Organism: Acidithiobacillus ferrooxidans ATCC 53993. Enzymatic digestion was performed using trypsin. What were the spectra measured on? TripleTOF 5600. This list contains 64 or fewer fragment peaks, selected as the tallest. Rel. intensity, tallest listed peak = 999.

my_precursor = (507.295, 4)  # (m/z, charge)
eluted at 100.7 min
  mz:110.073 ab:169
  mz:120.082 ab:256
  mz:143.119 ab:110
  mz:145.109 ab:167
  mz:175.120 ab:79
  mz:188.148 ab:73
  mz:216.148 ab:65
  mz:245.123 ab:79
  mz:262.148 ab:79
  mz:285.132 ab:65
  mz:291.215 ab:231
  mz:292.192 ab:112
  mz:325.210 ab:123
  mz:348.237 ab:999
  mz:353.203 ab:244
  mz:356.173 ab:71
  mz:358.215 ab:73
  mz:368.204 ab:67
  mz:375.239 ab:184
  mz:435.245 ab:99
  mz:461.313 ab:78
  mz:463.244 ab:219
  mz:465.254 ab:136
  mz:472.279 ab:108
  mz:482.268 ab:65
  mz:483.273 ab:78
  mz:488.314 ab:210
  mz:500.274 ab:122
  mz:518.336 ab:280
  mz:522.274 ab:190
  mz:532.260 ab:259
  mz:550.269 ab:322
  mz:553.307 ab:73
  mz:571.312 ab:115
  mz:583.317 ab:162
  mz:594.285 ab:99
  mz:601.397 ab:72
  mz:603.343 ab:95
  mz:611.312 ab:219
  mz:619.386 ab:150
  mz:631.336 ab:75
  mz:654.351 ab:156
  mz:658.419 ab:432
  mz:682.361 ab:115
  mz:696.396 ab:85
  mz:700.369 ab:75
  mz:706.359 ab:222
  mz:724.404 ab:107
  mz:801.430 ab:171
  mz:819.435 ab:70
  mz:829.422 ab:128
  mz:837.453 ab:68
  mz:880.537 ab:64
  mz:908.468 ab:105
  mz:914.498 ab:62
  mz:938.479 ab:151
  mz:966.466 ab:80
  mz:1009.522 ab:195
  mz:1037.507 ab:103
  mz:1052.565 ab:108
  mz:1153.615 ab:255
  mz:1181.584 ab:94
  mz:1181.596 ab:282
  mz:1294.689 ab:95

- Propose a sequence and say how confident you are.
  {"[iTRAQ4plex]-AHFAPLRDEILTGIGK[iTRAQ4plex]": "high"}

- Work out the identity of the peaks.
  H immonium 110.073, F immonium 120.082, tag ion 145.109, a1 188.148, b1 216.148, y1 291.215, a2 325.210, y2 348.237, b2 353.203, y3 461.313, a3 472.279, b3-18 482.268, b3 500.274, y4 518.336, b4-18 553.307, b4 571.312, internal PLRDE 611.312, y5 619.386, b8 1052.565, a9 1153.615, b9 1181.596, b10 1294.689

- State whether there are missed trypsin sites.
  Yes; the enzyme missed 1, after R7.